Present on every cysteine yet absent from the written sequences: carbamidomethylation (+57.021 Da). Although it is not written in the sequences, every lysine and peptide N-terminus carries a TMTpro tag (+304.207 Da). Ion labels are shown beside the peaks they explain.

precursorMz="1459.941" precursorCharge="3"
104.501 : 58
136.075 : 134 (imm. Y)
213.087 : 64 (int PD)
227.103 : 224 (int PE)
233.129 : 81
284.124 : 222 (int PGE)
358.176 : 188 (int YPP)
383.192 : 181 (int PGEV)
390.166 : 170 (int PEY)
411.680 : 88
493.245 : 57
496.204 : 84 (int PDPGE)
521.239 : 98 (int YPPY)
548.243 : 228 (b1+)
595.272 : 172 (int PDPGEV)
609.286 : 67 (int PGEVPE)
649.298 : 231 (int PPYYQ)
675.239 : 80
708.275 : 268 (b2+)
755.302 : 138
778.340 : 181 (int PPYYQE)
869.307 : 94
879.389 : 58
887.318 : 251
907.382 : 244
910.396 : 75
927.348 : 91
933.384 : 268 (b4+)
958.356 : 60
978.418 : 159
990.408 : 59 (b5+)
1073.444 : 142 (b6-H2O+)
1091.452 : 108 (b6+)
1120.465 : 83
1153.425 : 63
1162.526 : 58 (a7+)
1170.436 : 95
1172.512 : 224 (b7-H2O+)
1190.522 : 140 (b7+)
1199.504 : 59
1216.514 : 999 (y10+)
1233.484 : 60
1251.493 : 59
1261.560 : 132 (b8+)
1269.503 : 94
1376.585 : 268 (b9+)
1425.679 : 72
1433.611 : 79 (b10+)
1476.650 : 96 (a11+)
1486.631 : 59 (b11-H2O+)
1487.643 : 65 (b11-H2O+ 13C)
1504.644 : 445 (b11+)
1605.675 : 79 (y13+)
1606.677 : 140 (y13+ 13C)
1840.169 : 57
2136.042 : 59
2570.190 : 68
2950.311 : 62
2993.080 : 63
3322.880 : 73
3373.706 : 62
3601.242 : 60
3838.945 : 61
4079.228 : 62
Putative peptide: Y(ph)CPQGTVADGAPSGTGDCPDPGEVPEYPPYYQEEAGY (fairly confident, 90%)
Mods: phosphorylation on Y1
Formula: C182[13C]7H267N42[15N]2O70PS2
Monoisotopic mass: 4376.8040 Da
Taxon: Homo sapiens

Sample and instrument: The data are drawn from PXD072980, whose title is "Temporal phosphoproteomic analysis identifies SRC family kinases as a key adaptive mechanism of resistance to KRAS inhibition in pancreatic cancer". The sample derives from Homo sapiens. Conditions of this sample: strain: SU.86.86; material: pancreatic cancer cells. Enzyme: trypsin. Instrument = Orbitrap Exploris 480; fragmentation = HCD.